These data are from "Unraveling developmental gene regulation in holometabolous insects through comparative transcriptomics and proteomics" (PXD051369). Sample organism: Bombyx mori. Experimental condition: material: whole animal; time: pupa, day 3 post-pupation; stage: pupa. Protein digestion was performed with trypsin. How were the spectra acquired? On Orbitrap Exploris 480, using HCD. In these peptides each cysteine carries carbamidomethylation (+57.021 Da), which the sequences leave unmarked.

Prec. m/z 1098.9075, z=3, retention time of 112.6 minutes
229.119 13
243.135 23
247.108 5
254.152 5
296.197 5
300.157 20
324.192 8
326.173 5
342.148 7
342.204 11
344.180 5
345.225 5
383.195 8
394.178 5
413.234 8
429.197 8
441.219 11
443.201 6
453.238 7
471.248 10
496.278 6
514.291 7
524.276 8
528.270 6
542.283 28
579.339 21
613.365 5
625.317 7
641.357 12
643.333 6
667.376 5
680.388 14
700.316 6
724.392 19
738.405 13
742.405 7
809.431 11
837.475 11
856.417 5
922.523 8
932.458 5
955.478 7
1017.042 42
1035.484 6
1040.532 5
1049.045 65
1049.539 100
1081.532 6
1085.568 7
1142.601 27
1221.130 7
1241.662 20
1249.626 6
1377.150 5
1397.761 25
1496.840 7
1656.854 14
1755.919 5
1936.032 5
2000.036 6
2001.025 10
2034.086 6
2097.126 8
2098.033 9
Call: EIVEAVTIIETPPM[Oxidation]VCVGVVGYIETPHGLR
Match probability: 0.99
Mods: oxidation on M14
Chemical formula: C147H240N36O45S2
Theoretical neutral mass: 3293.7040 Da
Bond coverage: 20 of 29
Source protein: Ribosomal protein L3 (RpL3, Q5UAT8)
Taxon: Bombyx mori
Measured neutral mass: 3293.701 Da
Residues the ladder does not order: E1-I2, I8-T11, P13-M14, G18-V19, P26-H27, G28-R30
Fragment annotation:
  229.119 internal-VE
  243.135 b2
  300.157 internal-VEA
  324.192 b3-H2O
  342.148 internal-PPM[Oxidation]
  342.204 b3
  345.225 y3
  441.219 internal-PPM[Oxidation]V
  443.201 internal-TPPM[Oxidation]
  453.238 b4-H2O
  471.248 b4
  514.291 a5
  524.276 b5-H2O
  542.283 b5
  579.339 y5
  641.357 b6
  680.388 y6
  700.316 internal-PPM[Oxidation]VCV
  724.392 b7-H2O
  742.405 b7
  809.431 y7
  837.475 b8-H2O
  922.523 y8
  1017.042 y19-CH4SO++
  1040.532 y19-NH3++
  1049.045 y19++
  1049.539 y19++ iso1
  1085.568 y9
  1142.601 y10
  1241.662 y11
  1397.761 y13
  1496.840 y14
  1656.854 y15
  1755.919 y16
  1936.032 y18-CH4SO
  2000.036 y18
  2001.025 y18 iso1